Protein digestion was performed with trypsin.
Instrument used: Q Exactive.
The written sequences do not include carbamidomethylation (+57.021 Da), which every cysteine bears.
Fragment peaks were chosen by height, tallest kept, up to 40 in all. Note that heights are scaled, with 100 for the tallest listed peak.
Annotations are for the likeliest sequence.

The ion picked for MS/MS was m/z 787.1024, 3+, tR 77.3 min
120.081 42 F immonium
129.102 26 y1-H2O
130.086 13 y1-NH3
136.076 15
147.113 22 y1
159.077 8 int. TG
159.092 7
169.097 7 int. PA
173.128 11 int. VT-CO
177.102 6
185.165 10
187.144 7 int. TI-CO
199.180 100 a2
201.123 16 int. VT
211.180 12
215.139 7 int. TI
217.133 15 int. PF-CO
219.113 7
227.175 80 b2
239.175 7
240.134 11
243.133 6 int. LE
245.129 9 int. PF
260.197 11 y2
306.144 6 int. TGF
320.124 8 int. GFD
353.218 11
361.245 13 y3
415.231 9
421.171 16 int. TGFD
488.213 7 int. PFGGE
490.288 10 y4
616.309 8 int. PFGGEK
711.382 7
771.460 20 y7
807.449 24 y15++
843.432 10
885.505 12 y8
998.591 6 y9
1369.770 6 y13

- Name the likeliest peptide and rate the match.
  ILVTGFDPFGGEKINPALETIK (prob. 0.99)